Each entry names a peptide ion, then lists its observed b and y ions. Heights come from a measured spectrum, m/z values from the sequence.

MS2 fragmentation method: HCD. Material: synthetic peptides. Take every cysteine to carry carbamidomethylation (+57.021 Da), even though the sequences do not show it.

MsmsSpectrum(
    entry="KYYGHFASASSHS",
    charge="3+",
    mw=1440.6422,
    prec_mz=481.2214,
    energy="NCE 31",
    productMz=[106.050,243.109,244.609,288.125,292.166,323.643,325.158,330.141,397.177,398.692,417.173,434.211,455.229,465.707,477.727,488.210,494.218,512.250,513.246,556.762,575.242,575.749,600.278,646.279,649.309,657.281,793.348,796.378,867.415,930.406,987.428,1025.484],
    h=[3,66,1,2,7,1,70,24,3,35,30,27,7,36,11,33,35,16,21,9,100,49,8,88,93,69,35,2,2,2,7,2],
    assignment=["y1","y2","y5^2","y6^2","b2","y7^2","b5^2","y3","y8^2","b6^2","y4","b7^2","b3","y9^2","b8^2","y5","y10^2","b4","b9^2","b10^2","y6","y11^2","b11^2","y7","b5","y12^2","y8","b6","b7","y9","y10","b9"]
)

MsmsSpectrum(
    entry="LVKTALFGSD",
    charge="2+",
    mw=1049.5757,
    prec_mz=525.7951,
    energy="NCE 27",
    productMz=[134.045,213.160,221.077,278.098,313.715,341.255,387.250,415.760,425.167,442.302,459.276,469.253,513.340,538.251,609.288,626.424,710.336,773.492,830.513,838.430,917.545,937.499],
    h=[30,38,63,35,1,4,3,6,31,4,6,1,11,10,2,33,7,33,28,100,6,17],
    assignment=["y1","b2","y2","y3","b6^2","b3","b7^2","b8^2","y4","b4","b9^2","y9^2","b5","y5","y6","b6","y7","b7","b8","y8","b9","y9"]
)

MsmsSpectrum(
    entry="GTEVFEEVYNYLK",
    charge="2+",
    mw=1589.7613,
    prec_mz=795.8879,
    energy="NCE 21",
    productMz=[147.113,159.076,260.197,288.119,387.187,423.260,534.256,537.303,652.332,700.366,716.853,767.377,799.435,891.409,928.477,1054.473,1057.520,1204.589,1303.657],
    h=[24,15,23,76,68,20,18,28,13,67,14,21,28,25,52,15,67,100,26],
    assignment=["y1","b2","y2","b3","b4","y3","b5","y4","y10^2","y5","y11^2","y12^2","y6","b8","y7","b9","y8","y9","y10"]
)

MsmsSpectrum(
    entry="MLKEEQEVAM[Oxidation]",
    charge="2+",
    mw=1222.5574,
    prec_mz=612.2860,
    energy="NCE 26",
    productMz=[166.053,237.090,245.132,336.159,373.227,444.710,465.201,494.244,502.269,529.763,593.260,631.312,759.371,851.345,888.413,979.440,987.482,1058.519,1092.524],
    h=[77,100,6,11,3,8,5,8,5,4,5,10,12,3,26,22,61,49,5],
    assignment=["y1","y2","b2","y3","b3","b7^2","y4","b8^2","b4","b9^2","y5","b5","b6","y7","b7","y8","b8","b9","y9"]
)

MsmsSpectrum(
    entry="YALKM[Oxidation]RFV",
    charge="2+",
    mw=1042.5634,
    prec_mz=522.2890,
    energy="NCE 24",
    productMz=[118.086,235.108,265.155,348.192,348.697,390.215,405.239,421.256,440.757,463.749,476.287,568.291,623.322,696.386,779.423,809.470,880.507],
    h=[1,48,3,14,12,10,100,6,53,30,6,40,3,40,3,31,4],
    assignment=["y1","b2","y2","b3","y5^2","b6^2","y6^2","y3","y7^2","b7^2","b4","y4","b5","y5","b6","y6","y7"]
)

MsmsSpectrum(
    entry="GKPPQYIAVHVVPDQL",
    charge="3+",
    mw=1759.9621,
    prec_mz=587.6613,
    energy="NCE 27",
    productMz=[132.102,186.124,254.648,260.160,283.176,375.187,392.721,472.240,489.274,508.288,546.303,595.838,645.372,671.351,693.898,751.412,784.435,788.430,807.436,815.441,855.472,954.541,1091.600,1190.668,1289.736],
    h=[40,18,1,5,4,1,1,11,3,3,40,66,100,5,2,40,2,3,4,29,1,5,2,3,10],
    assignment=["y1","b2","b5^2","y2","b3","y3","b7^2","y4","y9^2","b5","b10^2","b11^2","b12^2","b6","b13^2","b14^2","b7","y14^2","y7","b15^2","b8","b9","b10","b11","b12"]
)

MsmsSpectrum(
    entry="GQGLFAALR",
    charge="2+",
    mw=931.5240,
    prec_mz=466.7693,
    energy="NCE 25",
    productMz=[175.119,186.087,243.109,288.203,289.176,345.719,356.193,359.240,430.277,438.259,503.261,574.298,577.346,645.336,690.430,747.451],
    h=[4,37,23,4,2,1,7,11,28,1,1,1,74,1,13,100],
    assignment=["y1","b2","b3","y2","y5^2","y6^2","b4","y3","y4","y8^2","b5","b6","y5","b7","y6","y7"]
)